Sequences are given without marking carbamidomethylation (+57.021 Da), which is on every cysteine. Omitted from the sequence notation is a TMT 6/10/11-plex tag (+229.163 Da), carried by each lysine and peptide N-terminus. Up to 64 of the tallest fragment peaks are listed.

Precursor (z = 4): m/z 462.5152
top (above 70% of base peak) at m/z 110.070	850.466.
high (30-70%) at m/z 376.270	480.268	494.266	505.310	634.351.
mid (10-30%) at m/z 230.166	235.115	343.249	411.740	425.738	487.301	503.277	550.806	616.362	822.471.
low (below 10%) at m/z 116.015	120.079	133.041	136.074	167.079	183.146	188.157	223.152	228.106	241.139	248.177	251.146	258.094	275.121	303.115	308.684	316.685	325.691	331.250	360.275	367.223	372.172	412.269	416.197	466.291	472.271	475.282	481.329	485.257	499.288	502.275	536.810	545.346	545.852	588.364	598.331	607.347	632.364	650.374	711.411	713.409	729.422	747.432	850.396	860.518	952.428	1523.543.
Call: LCLPHHILEEK
Estimated probability: 99%
Modifications: only the fixed ones | Elemental formula: C78[13C]8H141N19[15N]2O21S | Calculated monoisotopic mass: 1846.0541 Da | Error: -12.1 ppm | Bonds covered: 10 of 10 | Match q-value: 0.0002 | Taxon: Mus musculus | Residues whose order the peaks leave open: none
Fragment matches:
  110.07 imm H
  850.47 b5
  376.27 y1
  494.27 b6++
  505.31 y2
  634.35 y3
  616.36 b3
  503.28 b2
  230.17 cleaved tag
  425.74 b5++
  822.47 a5
  343.25 b1
  235.12 int(PH)
  487.30 y2-H2O
  550.81 b7++
  223.15 int(HI-CO)
  747.43 y4
  372.17 int(PHH)
  860.52 y5
  713.41 b4
  588.36 a3
  133.04 imm C(cam)
  475.28 a2
  485.26 b6-H2O++
  607.35 b8++
  251.15 int(HI)
  499.29 y6++
  275.12 int(HH)
  729.42 y4-H2O

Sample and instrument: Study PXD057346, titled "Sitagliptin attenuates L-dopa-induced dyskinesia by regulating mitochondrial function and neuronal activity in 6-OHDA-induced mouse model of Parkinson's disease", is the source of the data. Source organism: Mus musculus. The sample: run type: fraction series; material: striatum; mixed conditions: vehicle + L-dopa and sitagliptin + L-dopa; fraction: fraction 11. Proteolysis was carried out with trypsin. Instrument: Orbitrap Exploris 240 (fragmentation by HCD).